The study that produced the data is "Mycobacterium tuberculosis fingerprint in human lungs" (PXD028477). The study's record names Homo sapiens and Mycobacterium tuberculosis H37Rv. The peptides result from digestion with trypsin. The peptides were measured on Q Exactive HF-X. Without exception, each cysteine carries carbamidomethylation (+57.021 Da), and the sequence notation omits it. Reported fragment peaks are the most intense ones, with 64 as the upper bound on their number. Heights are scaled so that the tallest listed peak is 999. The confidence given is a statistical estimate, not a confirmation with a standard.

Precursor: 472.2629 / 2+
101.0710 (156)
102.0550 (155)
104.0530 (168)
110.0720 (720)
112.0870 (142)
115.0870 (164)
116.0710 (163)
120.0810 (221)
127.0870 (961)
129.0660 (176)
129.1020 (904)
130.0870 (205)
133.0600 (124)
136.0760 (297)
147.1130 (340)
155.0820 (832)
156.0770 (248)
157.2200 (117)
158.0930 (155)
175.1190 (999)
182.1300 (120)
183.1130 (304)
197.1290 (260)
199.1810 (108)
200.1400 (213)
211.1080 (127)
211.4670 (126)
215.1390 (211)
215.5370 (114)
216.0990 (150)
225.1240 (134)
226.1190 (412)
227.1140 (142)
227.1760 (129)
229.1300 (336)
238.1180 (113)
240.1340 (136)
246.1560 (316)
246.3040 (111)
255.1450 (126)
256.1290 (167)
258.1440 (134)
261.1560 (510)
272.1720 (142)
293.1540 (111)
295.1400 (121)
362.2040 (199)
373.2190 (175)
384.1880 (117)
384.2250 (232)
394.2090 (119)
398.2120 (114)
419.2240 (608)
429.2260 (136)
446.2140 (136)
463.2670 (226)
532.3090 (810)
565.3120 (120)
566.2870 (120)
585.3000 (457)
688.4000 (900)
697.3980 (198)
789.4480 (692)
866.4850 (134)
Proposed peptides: {"GPTGVIGTNK": 0.99}
Mods: none | Elemental formula: C40H70N12O14 | Precursor mass error: -2.3 ppm | Intensity explained: 43% | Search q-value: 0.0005 | Protein match: NADPH-ferredoxin reductase FprA (fprA, P9WIQ3) | Residues: 363-372 | Protein's organism: Mycobacterium tuberculosis | Order not shown by the fragments: G1-P2, G4-V5
Fragment matches: 127.09 a2 | 129.10 y1-H2O | 130.09 y1-NH3 | 147.11 y1 | 155.08 b2 | 238.12 b3-H2O | 256.13 b3 | 258.14 y5-NH3^2 | 261.16 y2 | 295.14 b4-H2O | 362.20 y3 | 394.21 b5-H2O | 419.22 y4 | 532.31 y5 | 688.40 y7 | 789.45 y8